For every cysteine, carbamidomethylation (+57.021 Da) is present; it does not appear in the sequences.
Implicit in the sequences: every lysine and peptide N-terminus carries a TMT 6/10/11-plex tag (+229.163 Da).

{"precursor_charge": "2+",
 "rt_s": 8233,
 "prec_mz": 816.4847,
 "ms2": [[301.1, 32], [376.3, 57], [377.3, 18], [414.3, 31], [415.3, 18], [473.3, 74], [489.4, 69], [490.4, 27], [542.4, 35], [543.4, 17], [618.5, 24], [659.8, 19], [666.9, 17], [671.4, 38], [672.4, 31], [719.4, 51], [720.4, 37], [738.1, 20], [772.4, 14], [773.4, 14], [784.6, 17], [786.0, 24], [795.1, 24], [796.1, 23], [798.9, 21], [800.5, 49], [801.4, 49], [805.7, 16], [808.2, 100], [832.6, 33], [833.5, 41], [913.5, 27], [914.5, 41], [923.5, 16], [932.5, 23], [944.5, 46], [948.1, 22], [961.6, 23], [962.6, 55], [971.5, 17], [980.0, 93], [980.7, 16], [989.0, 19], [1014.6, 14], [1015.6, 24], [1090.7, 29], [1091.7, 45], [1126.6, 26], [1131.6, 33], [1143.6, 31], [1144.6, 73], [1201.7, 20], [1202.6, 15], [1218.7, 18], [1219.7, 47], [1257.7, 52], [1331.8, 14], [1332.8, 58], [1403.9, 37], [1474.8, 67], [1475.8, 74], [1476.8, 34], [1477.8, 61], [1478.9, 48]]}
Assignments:
376.3: y1
489.4: y2
618.5: y3
719.4: y4
832.6: y5
961.6: y6
1090.7: y7
1218.7: y8
1331.8: y9
666.9: y9^2
301.1: b1
414.3: b2
542.4: b3
671.4: b4
800.5: b5
913.5: b6
1014.6: b7
1143.6: b8
1201.7: y8-NH3
1126.6: b8-NH3
377.3: y1 13C
490.4: y2 13C
1202.6: y8-NH3 13C
Top candidate: ALQEELTELK
Reliability: 0.99
Mods: only the fixed ones; Elemental formula: C67[13C]8H128N14[15N]2O23; Precursor mass error: +0.1 ppm; Share of listed intensity explained: 31%; Cleavages seen: 9 of 9; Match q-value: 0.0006; Source protein: Centrosomal protein of 152 kDa (CEP152, O94986); Position in protein: 469-478; Organism: Homo sapiens; Stretches of unproven order: none

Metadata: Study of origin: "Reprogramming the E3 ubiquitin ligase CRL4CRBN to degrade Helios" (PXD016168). Source species: Homo sapiens. The sample: run type: fraction series; strain: Jurkat; material: cells; health: T-cell acute lymphoblastic leukemia cell line; time: 4 hours; tmt channels: vehicle (DMSO) x3, ALV1 1 µM, ALV2 1 µM; fraction: 7. The proteins had been digested by trypsin. Tandem mass spectra were obtained on Orbitrap Fusion Lumos by means of CID fragmentation. Fragment tolerance: 0.5 m/z.